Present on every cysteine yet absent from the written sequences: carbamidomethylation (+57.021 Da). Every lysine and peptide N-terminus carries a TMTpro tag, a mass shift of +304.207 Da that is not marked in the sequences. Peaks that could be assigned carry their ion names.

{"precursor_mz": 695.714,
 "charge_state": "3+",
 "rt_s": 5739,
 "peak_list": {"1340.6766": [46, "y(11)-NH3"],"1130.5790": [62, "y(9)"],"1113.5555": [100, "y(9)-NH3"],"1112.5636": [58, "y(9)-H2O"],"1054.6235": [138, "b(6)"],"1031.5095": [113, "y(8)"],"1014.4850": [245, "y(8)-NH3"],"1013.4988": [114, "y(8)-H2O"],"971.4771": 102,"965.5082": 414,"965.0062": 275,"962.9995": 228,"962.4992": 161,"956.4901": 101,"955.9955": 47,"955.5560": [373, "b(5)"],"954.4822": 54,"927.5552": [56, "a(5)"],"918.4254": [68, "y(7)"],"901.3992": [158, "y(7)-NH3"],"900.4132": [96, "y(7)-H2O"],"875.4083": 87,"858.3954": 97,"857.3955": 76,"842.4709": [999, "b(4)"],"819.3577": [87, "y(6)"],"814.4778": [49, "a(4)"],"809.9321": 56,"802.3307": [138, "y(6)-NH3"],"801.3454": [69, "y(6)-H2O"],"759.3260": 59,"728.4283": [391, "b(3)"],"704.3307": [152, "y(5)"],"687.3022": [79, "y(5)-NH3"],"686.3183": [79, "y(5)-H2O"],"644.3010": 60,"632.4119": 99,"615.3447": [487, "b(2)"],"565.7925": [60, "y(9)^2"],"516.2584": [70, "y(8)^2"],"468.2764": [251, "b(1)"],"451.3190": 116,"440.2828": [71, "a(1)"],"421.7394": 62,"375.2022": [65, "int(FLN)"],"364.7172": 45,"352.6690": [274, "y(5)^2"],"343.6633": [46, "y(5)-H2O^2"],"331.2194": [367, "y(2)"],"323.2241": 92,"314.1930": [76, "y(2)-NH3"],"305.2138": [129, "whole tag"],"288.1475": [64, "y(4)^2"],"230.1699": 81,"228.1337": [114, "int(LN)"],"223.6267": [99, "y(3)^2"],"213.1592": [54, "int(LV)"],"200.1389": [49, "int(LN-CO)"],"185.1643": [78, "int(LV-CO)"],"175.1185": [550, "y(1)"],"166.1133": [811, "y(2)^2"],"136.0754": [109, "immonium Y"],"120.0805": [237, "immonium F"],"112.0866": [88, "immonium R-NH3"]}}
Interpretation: YFLNLVLVDEEDRR
Posterior probability: 99%
Modifications: only the fixed ones
Chemical formula: C88[13C]7H150N22[15N]2O28
Theoretical neutral mass: 2084.1227 Da
Intensity explained: 77%
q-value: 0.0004
Source protein: Vacuolar protein sorting-associated protein 26A (VPS26A, O75436)
Position in protein: 272-285
Observed mass: 2084.120 Da
Order taken from the database: none

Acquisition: Sample from Homo sapiens. Proteolysis was carried out with trypsin. Instrument: Orbitrap Exploris 480; fragmentation: HCD.